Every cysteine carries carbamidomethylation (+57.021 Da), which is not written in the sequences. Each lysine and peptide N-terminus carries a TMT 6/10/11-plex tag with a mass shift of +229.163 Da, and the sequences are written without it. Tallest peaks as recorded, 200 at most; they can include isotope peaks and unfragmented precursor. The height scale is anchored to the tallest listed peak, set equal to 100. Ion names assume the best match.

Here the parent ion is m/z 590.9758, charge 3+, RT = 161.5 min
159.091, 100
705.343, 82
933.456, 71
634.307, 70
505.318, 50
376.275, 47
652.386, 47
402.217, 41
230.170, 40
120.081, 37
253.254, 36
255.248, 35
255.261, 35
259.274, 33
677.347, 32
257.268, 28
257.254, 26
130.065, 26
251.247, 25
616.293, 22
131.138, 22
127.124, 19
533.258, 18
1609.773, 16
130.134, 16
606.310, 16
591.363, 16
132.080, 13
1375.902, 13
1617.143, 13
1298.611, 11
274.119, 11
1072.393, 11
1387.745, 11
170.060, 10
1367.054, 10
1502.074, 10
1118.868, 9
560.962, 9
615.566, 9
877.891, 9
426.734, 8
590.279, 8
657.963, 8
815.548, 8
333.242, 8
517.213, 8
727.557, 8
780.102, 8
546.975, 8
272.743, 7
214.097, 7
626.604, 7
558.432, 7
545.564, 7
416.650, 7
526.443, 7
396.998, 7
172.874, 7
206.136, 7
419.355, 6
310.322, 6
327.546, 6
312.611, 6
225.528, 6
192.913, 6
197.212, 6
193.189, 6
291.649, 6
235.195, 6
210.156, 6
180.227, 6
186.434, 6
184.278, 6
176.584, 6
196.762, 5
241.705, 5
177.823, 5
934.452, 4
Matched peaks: y1 = 376.275 | y2 = 505.318 | y3 = 652.386 | b2 = 402.217 | b3 = 533.258 | b4 = 634.307 | b5 = 705.343 | b7 = 933.456 | b4-H2O = 616.293 | a4 = 606.310 | a5 = 677.347 | imm(F) = 120.081 | imm(W) = 159.091 | whole tag = 230.170 | reporter ion = 127.124 | reporter ion = 130.134 | reporter ion = 131.138 | b7 iso1 = 934.452
Rank 1: GDMTAIDWFEK
Chance of being right: 0.99
Alternatives: -
Theoretical neutral mass: 1769.9064 Da | Mass error: -0.5 ppm | Matched intensity: 52% | From protein: Granulins domain-containing protein (MGAL_10B073416, A0A8B6EV71) | Protein's organism: Mytilus galloprovincialis | Measured neutral mass: 1769.906 Da | Stretches of unproven order: G1-D2, I6-D7

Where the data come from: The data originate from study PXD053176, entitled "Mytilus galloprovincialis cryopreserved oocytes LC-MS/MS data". Sample: Mytilus galloprovincialis. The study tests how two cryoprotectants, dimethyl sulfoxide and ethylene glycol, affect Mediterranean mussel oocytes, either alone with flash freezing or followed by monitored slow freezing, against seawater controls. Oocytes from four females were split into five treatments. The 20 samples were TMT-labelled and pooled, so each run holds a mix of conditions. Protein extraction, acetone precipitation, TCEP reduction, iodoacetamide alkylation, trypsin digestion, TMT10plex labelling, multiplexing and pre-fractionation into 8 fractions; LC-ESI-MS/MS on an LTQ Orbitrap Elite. Sample details: material: oocytes; multiplexed conditions: seawater control, DMSO 1.5 M, ethylene glycol 1.5 M, each cryoprotectant with flash freezing or monitored slow freezing; fraction: 5. Digestion enzyme: trypsin. The instrument used was LTQ Orbitrap Elite.